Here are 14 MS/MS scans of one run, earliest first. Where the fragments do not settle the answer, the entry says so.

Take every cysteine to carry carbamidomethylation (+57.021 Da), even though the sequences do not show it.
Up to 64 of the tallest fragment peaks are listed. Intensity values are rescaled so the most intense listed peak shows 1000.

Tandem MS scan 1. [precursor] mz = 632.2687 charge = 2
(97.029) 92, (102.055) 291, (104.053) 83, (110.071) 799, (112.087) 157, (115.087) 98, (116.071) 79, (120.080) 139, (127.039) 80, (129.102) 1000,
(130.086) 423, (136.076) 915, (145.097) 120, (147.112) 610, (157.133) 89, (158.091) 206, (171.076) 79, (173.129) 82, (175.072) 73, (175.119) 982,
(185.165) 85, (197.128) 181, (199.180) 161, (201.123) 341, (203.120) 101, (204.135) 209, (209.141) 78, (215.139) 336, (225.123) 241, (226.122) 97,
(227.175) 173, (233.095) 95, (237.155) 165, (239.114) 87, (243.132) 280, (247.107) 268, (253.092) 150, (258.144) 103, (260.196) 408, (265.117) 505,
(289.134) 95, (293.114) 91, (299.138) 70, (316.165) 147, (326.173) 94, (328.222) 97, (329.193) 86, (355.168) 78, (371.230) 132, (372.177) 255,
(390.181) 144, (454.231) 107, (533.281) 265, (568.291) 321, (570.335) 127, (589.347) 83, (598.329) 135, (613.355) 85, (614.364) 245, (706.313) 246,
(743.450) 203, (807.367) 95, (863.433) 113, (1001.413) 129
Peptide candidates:
1) EYYTHDSYGK via the M+1 peak	confident, 99%
From protein: SHSP domain-containing protein (A0A3Q0KMT1)
Fragment ions:
y1-H2O 129.102
imm. Y 136.076
imm. H 110.071
y1 147.112
a2 265.117
y1-NH3 130.086
a1 102.055
y6 706.313
y2 204.135
y4 454.231
y7 807.367
b2 293.114

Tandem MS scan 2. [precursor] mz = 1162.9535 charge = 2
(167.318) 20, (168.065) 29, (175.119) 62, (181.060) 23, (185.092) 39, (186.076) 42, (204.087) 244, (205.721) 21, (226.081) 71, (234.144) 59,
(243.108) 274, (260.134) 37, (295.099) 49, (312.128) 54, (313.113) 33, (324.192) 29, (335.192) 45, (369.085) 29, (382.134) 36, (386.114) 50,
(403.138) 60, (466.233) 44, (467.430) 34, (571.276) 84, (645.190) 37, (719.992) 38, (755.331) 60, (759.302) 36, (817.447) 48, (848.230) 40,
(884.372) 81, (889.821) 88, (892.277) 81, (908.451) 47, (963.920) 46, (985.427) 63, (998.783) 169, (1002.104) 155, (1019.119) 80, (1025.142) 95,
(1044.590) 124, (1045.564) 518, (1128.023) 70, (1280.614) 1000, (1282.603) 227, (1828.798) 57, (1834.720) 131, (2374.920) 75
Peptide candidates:
1) NQCSPSTSCESTTESSDMTSK via the M+1 peak	fairly confident, 90%
From protein: type I protein arginine methyltransferase (PRMT1, Q4PLC2)
Fragment ions:
b2 243.108
y17 1834.720
y8 884.372
b2-NH3 226.081
y9 985.427
b3 403.138
y7 755.331
y2 234.144
b3-NH3 386.114
y3 335.192
y4 466.233

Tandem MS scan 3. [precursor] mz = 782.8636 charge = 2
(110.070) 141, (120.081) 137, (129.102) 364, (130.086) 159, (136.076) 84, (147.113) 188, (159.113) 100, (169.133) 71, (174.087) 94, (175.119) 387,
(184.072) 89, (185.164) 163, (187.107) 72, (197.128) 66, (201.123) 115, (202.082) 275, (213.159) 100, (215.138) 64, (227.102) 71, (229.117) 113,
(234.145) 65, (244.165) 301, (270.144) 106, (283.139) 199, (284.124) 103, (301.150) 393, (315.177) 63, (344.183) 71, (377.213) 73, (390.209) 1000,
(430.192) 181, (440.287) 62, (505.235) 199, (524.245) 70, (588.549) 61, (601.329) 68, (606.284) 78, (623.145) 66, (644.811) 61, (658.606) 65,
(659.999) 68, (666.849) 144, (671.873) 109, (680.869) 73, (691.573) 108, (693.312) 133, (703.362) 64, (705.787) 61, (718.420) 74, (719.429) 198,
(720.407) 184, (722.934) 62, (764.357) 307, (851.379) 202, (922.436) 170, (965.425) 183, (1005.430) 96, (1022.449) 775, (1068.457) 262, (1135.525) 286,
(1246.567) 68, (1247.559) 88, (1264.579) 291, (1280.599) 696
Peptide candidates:
1) NSVELGNSASTN(+0.98)GGTR	confident, 99%
From protein: Ras-related protein Rab-14 (C4PY91)
Fragment ions:
y4 390.209
y11 1022.449
b3 301.150
y1 175.119
y8 764.357
y13 1264.579
y12 1135.525
b2 202.082
y9 851.379
b3-H2O 283.139
y5 505.235
y10 965.425
b4 430.192
y7 693.312
int. VE-CO 201.123
int. VE 229.117
b3-NH3 284.124
int. SV-CO 159.113
y11-NH3 1005.430
a2 174.087
b2-H2O 184.072
y13-NH3 1247.559
y6 606.284
int. SV 187.107
y13-H2O 1246.567
y3-H2O 315.177

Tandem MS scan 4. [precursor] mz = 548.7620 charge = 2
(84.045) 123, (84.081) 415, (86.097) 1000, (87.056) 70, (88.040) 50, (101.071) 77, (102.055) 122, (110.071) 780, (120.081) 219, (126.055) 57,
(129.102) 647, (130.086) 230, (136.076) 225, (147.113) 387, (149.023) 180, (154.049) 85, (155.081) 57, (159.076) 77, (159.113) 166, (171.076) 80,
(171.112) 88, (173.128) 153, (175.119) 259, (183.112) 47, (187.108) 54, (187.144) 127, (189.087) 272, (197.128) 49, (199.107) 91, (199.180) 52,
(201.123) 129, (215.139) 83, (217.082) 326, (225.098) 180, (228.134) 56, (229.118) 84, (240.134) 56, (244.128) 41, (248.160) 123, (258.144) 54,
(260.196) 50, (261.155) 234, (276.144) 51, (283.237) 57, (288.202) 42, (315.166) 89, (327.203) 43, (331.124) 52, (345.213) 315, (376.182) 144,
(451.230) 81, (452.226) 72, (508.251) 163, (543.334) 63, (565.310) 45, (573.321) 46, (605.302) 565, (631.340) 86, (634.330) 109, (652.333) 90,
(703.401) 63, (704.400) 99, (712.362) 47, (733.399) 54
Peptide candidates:
1) SEVEYIN(+0.98)NK	fairly confident, 95%
From protein: Aldehyde dehydrogenase (A0A3Q0KTF3)
Fragment ions:
imm. L/I 86.097
y1-H2O 129.102
imm. K-NH3 84.081
y1 147.113
b2 217.082
a2 189.087
y2 261.155
y1-NH3 130.086
imm. Y 136.076
y3 376.182
imm. E-H2O 84.045
imm. E 102.055
y5 652.333
imm. N 87.056
y2-NH3 244.128

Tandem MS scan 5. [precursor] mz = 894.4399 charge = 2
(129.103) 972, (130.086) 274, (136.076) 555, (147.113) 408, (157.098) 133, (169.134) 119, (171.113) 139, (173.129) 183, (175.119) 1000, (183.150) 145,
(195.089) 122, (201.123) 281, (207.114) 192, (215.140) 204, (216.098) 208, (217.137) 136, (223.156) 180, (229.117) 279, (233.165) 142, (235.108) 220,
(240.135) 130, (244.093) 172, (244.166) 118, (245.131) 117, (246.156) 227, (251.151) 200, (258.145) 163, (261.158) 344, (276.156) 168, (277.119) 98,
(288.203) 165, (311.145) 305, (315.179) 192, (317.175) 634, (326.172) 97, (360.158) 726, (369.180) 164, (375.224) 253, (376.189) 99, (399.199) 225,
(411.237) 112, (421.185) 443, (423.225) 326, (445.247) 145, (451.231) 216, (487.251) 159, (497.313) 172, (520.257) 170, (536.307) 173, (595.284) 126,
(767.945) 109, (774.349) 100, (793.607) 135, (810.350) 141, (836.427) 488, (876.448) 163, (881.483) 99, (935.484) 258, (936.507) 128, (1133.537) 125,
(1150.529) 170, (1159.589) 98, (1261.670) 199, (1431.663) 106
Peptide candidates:
1) GVQDLDSHVGSMTTLAR via the M+1 peak	leaning, 65%
2) something else	doubtful, 35%
Fragment ions:
y1 175.119
a2 129.103
y8 836.427
y2 246.156
b2 157.098
y11 1159.589

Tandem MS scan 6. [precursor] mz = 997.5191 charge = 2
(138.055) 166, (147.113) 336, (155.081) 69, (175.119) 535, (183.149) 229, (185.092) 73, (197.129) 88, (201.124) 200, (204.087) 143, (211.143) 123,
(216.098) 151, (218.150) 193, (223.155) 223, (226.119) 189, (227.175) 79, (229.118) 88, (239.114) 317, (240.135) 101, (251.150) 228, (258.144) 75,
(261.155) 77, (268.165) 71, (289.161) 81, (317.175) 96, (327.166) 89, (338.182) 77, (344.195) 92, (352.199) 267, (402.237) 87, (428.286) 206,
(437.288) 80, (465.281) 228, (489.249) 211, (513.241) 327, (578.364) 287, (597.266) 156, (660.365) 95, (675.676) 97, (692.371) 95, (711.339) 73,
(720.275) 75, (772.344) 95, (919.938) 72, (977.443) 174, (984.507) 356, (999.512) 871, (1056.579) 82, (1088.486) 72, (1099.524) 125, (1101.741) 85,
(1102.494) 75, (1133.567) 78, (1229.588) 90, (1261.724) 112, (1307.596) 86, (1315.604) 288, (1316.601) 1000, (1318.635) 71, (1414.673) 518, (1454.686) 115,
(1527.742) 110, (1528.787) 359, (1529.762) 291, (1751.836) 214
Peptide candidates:
1) LLTHLVSEDLVCVGSGHR via the M+2 peak	fairly confident, 90%
From protein: dihydropyrimidinase (A0A3Q0KI64)
Fragment ions:
y12 iso1 1316.601
y1 175.119
y13 1414.673
y9 984.507
y12 1315.604
b5 578.364
int. LTH 352.199
b4 465.281
y10 1099.524
y14 1527.742
y7 772.344
a4 437.288
b2 227.175

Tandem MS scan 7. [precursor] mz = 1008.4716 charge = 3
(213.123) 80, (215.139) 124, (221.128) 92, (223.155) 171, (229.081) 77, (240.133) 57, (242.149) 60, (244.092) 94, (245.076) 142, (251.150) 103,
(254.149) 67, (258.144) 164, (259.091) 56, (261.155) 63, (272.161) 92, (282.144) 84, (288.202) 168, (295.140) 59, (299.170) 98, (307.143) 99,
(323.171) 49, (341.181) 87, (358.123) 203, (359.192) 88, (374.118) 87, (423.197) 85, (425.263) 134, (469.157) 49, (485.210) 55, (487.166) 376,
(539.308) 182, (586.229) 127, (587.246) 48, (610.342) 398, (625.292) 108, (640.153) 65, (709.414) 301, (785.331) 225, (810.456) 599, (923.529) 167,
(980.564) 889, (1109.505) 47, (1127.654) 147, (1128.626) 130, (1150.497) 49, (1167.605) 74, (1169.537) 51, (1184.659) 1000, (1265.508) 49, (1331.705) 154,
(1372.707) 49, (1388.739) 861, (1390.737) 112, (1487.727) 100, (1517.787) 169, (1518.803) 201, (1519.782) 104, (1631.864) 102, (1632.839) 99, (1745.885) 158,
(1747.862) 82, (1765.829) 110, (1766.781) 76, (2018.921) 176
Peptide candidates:
1) SAVTAM(+15.99)SNQENEDLEGFGFGLTVANHIR	confident, 99%
From protein: Innexin (inx, G4V7R3)
Fragment ions:
y11 1184.659
y9 980.564
y13 1388.739
y7 810.456
y5 610.342
y6 709.414
y4 539.308
int. HI-CO 223.155
y14 1517.787
y2 288.202
y8 923.529
b3 258.144
y16 1745.885
y12 1331.705
y10 1127.654
int. ED 245.076
y3 425.263
int. LT 215.139
int. HI 251.150
int. EN 244.092
int. AVT 272.161
b4 359.192
b4-H2O 341.181
y11-NH3 1167.605
int. AVT-H2O 254.149
b3-H2O 240.133

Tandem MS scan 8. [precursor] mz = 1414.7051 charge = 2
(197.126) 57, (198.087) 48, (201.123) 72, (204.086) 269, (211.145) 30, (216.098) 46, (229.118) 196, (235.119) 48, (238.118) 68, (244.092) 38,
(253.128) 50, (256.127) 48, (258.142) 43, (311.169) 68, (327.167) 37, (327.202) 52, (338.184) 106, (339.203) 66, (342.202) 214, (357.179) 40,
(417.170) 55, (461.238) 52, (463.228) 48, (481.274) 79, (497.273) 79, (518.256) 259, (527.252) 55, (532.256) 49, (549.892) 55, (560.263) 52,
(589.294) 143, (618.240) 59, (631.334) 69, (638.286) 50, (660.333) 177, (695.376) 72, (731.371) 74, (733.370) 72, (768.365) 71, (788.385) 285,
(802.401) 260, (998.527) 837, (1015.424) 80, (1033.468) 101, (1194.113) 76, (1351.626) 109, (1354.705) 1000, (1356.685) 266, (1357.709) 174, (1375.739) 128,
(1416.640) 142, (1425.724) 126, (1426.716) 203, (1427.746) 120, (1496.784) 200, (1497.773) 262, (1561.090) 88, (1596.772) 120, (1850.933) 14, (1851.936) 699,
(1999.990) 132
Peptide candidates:
1) DLLMSMGSAAPSAVAAPTSAPVAAAAGGGAEK via the M+1 peak	fairly confident, 90%
From protein: Large ribosomal subunit protein P1 (G4VJS1)
Fragment ions:
y16 1354.705
y12 998.527
y22 iso1 1851.936
y31 2+ 1356.685
y10 802.401
y6 518.256
b3 342.202
y17 iso1 1426.716
y18 1496.784
b2 229.118
y8 660.333
y7 589.294
y17 1425.724
int. PSAVAA 497.273
int. PVAAAA 481.274
y9 731.371
a2 201.123
int. APS-H2O 238.118
int. VAAP 339.203
int. PV 197.126
y5 461.238
int. GSA-H2O 198.087
int. APS 256.127
int. GSA 216.098
y2-H2O 258.142
int. APTS 357.179
int. SAAP 327.167
y22 1850.933

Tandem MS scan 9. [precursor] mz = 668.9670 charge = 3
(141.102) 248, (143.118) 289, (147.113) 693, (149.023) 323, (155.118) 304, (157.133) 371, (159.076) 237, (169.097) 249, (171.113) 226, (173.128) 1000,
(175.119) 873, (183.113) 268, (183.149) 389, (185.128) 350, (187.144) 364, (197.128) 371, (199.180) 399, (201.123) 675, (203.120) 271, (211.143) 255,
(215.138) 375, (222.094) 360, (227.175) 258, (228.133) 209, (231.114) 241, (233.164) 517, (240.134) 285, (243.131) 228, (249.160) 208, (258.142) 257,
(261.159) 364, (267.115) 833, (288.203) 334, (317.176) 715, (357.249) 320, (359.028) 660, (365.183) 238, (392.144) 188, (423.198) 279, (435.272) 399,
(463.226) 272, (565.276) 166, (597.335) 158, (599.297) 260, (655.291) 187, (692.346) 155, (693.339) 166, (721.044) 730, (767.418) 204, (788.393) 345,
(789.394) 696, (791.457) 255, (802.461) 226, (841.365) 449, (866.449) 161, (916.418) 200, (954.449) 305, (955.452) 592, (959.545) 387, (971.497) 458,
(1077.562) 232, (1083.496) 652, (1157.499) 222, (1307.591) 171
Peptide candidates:
1) MYTLGMSHELCMDFLR via the M+1 peak	fairly confident, 90%
From protein: SBF2 domain-containing protein (G4M0L4)
Fragment ions:
y1 175.119
a2 267.115
y8 1083.496
y7 iso1 955.452
y6 841.365
y3 435.272
y2 288.203
y7 954.449
y10 1307.591

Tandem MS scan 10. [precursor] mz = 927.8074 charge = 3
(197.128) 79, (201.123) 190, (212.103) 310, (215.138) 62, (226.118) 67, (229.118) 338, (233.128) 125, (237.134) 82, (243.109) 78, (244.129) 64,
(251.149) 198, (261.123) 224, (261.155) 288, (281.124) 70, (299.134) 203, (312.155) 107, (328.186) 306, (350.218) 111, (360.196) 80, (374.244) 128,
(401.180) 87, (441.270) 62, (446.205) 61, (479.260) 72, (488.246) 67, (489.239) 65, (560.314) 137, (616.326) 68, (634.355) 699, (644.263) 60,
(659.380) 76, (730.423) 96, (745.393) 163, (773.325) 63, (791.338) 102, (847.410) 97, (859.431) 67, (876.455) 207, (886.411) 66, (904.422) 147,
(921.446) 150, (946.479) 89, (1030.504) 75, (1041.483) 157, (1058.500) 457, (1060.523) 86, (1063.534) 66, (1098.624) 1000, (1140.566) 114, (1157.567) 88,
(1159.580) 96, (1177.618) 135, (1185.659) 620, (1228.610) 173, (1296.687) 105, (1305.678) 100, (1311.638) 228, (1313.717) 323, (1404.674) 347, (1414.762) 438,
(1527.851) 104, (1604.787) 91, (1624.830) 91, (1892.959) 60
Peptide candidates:
1) PNSFNTFIHVATFQSTINQPYINK	confident, 99%
From protein: Sodium/potassium-transporting ATPase subunit beta (A0A5K4FAC5)
Fragment ions:
y5 634.355
b9 1058.500
b2 212.103
y2 261.155
b12-H2O 1311.638
int. PY 261.123
y7 876.455
b3 299.134
int. IH 251.149
b11 1228.610
y6-NH3 745.393
b9-NH3 1041.483
b8 921.446
b8-NH3 904.422
y10 1177.618
int. PY-CO 233.128
int. IHV 350.218
b7-NH3 791.338
y11 1305.678
b14 1604.787
y14 1624.830
b10 1157.567
int. HV 237.134
int. TI-H2O 197.128
int. NQ 243.109
a9 1030.504
b3-H2O 281.124
y7-NH3 859.431
int. PYIN 488.246
int. QP 226.118
y2-NH3 244.129
int. TI 215.138
b4 446.205
b6-NH3 644.263

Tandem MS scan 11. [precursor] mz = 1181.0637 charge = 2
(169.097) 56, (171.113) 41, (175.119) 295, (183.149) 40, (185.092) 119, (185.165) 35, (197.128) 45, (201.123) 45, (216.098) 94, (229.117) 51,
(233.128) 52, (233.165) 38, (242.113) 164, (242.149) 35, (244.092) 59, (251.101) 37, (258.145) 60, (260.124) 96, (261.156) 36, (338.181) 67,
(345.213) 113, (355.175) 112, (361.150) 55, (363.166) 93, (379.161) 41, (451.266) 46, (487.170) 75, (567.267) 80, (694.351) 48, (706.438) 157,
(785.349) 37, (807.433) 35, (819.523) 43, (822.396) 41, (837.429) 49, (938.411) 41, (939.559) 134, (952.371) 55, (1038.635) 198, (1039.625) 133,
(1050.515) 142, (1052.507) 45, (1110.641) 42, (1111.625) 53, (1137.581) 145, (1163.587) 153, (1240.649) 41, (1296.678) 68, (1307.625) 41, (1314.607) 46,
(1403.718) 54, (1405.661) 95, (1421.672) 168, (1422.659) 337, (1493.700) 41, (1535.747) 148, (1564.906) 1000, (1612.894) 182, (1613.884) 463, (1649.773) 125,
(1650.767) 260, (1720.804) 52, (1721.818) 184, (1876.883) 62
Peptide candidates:
1) YSQFLADINQENEINEIYR via the M+2 peak	fairly confident, 85%
2) YSQFLADIN(+0.98)QENEINEIYR via the M+1 peak	doubtful, 10%
The extra dalton could be deamidation or an isotope peak.
Fragment ions under the best match:
y1 175.119
y13 iso1 1650.767
y14 iso1 1721.818
y11 1421.672
y8 1050.515
y13 1649.773
y2 338.181
b3-H2O 361.150
y14 1720.804
y5 694.351
y3 451.266
b9 1052.507
y10 1307.625
b3 379.161
b2 251.101
y6 807.433

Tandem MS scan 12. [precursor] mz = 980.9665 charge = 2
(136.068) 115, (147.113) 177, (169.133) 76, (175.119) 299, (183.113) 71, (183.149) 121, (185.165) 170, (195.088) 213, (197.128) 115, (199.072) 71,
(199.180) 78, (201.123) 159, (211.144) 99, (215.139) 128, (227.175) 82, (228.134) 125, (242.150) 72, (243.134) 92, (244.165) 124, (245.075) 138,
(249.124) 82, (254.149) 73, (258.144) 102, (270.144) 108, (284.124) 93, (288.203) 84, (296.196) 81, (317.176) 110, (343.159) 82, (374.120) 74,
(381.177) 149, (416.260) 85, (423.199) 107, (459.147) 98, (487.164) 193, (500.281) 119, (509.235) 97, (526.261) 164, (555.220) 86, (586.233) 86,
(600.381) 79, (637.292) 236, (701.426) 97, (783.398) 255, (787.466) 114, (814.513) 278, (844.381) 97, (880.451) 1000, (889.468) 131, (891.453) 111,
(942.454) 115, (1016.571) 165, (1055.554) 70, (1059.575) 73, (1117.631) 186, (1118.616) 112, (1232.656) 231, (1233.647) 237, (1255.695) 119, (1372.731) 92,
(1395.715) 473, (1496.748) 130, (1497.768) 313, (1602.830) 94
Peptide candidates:
1) SDGGFTYDTSDLTALLQR via the M+1 peak	confident, 99%
From protein: arginine--tRNA ligase (A0A3Q0KM63)
Fragment ions:
y12 1395.715
y1 175.119
y7 814.513
y11 1232.656
y10 1117.631
y9 1016.571
y13 1496.748
y9-NH3 2+ 500.281
y6 701.426
y3 416.260
y5 600.381

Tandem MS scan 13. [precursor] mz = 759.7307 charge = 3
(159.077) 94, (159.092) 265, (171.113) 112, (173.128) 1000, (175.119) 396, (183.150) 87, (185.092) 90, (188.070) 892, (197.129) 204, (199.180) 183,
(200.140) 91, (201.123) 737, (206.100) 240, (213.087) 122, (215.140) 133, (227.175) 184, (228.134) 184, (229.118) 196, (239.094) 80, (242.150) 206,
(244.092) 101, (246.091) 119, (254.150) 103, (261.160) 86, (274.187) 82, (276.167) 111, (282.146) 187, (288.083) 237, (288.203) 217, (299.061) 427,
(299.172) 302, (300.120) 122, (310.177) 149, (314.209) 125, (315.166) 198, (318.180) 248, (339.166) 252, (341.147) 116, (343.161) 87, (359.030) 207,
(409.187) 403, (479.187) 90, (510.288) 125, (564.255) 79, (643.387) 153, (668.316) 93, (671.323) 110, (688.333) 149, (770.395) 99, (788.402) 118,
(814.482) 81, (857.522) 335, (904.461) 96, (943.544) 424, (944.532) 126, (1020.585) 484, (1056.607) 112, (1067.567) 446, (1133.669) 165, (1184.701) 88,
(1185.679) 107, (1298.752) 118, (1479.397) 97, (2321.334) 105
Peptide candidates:
1) TVNMSPDSFIQLALQLAHYK via the M+1 peak	tentative, 60%
2) TVNMSPDSFIQ(+0.98)LALQLAHYK	doubtful, 10%
3) something else	doubtful, 30%
The extra dalton could be deamidation or an isotope peak.
Fragment ions under the best match:
a2 173.128
b2 201.123
y8 943.544
b3 315.166
int. PDSFIQ 688.333
y2 310.177
int. SPD 300.120
y9 1056.607
y10 1184.701

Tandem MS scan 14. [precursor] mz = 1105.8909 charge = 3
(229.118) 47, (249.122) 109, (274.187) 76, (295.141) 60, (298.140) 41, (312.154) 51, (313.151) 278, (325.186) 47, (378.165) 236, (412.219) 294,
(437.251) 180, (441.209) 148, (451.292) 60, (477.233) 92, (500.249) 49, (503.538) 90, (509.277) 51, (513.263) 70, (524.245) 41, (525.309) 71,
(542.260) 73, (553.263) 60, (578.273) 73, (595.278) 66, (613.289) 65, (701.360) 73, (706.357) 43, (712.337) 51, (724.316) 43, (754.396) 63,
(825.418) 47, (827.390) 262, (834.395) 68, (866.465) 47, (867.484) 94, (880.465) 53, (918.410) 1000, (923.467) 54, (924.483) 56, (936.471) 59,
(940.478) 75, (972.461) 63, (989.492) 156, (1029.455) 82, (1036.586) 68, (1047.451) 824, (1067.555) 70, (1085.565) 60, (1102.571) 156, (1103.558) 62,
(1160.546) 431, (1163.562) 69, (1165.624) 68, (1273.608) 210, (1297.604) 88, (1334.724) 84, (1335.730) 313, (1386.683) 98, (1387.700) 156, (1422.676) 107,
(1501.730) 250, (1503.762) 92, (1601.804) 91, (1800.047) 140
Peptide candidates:
1) TFEVTPTNVLPNTQTAVDLLLEGCYTYVR via the M+1 peak	fairly confident, 85%
2) TFEVTPTNVLPN(+0.98)TQTAVDLLLEGCYTYVR	doubtful, 10%
The extra dalton could be deamidation or an isotope peak.
Fragment ions under the best match:
y7 918.410
y8 1047.451
y9 1160.546
int. PTNV 412.219
int. PTN 313.151
y12 1501.730
b3 378.165
y10 1273.608
y3 437.251
b9 989.492
b10 1102.571
int. PNTQ 441.209
b2 249.122
b4 477.233
y8-H2O 1029.455
y2 274.187
b5 578.273
y5 701.360
int. PNTQTA 613.289
b9-NH3 972.461
int. PTN-H2O 295.141
int. EV 229.118
int. LPN 325.186

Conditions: The biological source of the sample is Schistosoma mansoni. Sample conditions: material: male head; time: adult, 45 days after mouse infection; sex: male. Proteolysis: trypsin.